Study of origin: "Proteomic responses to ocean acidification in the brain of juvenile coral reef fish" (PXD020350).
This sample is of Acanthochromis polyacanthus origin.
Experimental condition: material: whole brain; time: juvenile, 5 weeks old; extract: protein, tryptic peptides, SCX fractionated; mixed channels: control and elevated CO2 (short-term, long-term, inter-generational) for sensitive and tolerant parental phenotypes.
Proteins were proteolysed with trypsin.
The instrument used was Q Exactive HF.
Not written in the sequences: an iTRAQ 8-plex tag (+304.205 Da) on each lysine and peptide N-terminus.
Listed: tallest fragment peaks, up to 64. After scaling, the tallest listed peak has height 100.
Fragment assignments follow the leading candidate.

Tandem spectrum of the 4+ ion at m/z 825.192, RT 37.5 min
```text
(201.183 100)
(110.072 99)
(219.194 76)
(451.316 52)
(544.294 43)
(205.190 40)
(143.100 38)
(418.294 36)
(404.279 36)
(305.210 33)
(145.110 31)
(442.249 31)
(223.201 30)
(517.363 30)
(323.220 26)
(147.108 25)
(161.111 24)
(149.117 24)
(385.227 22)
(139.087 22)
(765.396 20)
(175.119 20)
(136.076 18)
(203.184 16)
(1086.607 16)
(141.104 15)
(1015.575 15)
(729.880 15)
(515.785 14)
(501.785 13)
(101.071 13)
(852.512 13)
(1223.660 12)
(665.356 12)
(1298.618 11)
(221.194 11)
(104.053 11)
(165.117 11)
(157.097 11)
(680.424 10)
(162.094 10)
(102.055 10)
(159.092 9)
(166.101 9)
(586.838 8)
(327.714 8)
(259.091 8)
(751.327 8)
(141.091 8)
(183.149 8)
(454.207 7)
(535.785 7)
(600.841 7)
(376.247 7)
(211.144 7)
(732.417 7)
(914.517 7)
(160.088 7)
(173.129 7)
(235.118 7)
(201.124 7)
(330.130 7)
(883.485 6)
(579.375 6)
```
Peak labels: y1 451.316, y2 579.375, y3 680.424, y5 852.512, y6 1015.575, y7 1086.607, y8 1223.660, b1 404.279, b2 517.363, b3^2+ 327.714, b4^2+ 385.227, b5 883.485, b5^2+ 442.249, b6^2+ 515.785, b7^2+ 544.294, b8^2+ 600.841, b9^2+ 665.356, b10^2+ 729.880, b11^2+ 765.396, b7-NH3^2+ 535.785, EEA internal 330.130, imm Q 101.071, imm E 102.055, imm M 104.053, imm H 110.072, imm Y 136.076, intact tag 305.210
Candidate: VIHDNFGIEEALMTTVHAYTATQK
Probability: 0.99
Could also be: none found
Formula: C133[13C]14H233N37[15N]2O44S; Monoisotopic mass: 3296.7325 Da; Bonds covered: 18 of 23; Observed mass: 3296.739 Da; Order not fixed by the main ion series: L12-V16, T20-A21